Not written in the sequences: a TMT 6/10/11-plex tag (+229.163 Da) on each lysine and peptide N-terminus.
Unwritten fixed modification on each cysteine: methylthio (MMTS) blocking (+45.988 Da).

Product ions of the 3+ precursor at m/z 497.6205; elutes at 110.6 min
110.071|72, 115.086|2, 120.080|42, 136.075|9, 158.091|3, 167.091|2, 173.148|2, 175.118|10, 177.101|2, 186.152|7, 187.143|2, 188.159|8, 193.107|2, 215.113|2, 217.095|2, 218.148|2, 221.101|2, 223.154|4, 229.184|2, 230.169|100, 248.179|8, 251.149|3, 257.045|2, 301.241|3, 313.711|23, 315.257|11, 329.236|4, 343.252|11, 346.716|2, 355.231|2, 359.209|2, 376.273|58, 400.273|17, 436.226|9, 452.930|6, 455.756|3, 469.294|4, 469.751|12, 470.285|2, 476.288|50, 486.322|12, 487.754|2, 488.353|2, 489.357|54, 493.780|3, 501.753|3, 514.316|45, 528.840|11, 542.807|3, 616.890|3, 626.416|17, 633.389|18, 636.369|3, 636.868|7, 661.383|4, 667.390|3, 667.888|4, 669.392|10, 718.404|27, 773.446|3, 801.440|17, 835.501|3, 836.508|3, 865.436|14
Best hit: IGNFGM[+15.9949]HLK [very strong, 99%]
Elemental formula: C62[13C]8H113N15[15N]2O16S
Monoisotopic mass: 1489.8481 Da
Mass error: -5.6 ppm
Backbone bonds with an ion: 8 of 8
Residues the ladder does not order: none
Identified fragments:
- 376.273: y1+
- 489.357: y2+
- 626.416: y3+
- 313.711: y3++
- 773.446: y4+
- 343.252: b1+
- 400.273: b2+
- 514.316: b3+
- 661.383: b4+
- 718.404: b5+
- 865.436: b6+
- 501.753: b7++
- 801.440: b6-CH4SO+
- 315.257: a1+
- 486.322: a3+
- 633.389: a4+
- 476.288: parent-CH4SO+++
- 223.154: internal HL-CO
- 251.149: internal HL
- 110.071: immonium H
- 120.080: immonium F
- 230.169: tag ion

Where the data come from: The study covers Mus musculus and Rattus norvegicus. The protease here was trypsin. Note that the instrument was Q Exactive HF.